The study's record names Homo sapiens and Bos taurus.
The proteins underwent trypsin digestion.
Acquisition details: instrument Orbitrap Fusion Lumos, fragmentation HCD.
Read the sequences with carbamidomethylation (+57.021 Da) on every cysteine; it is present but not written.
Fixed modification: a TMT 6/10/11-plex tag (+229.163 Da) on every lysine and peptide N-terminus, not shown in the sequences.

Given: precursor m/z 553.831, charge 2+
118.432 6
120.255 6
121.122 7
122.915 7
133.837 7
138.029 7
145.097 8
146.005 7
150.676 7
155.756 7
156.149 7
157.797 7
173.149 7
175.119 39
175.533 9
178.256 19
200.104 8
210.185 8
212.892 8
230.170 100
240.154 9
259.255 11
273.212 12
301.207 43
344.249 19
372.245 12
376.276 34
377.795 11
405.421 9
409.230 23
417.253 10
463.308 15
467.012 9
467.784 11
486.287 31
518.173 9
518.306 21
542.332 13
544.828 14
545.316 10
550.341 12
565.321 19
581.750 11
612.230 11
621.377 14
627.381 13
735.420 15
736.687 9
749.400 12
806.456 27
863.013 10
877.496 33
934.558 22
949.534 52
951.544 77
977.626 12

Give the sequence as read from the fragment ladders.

With a charge of 2+, the precursor at m/z 553.831 amounts to 1105.647 Da as a neutral molecule.

Beginning at water plus a proton (19.018), read the y ions from the C-terminus:
y1 376.276: +357.258 = K(+229.16)
y2 463.308: +87.032 = S
y3 550.341: +87.033 = S
y4 621.377: +71.036 = A
y5 735.420: +114.043 = N
y6 806.456: +71.036 = A
MH+ exceeds the last y ion by 300.20, corresponding to A with the terminal +229.16

b series, N-terminal end first, starting from the mass of a proton (1.007):
b1 301.207: +300.200 = A with the terminal +229.16
b2 372.245: +71.038 = A
b3 486.287: +114.042 = N

The matching sequence is AANASSK, which has a calculated mass of 1105.650 Da.

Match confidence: very strong, 99%
Fragment matches: 230.170: tag ion, 273.212: a1+, 301.207: b1+, 344.249: a2+, 372.245: b2+, 376.276: y1+, 463.308: y2+, 486.287: b3+, 544.828: parent-H2O++, 545.316: parent-NH3++, 550.341: y3+, 621.377: y4+, 735.420: y5+, 806.456: y6+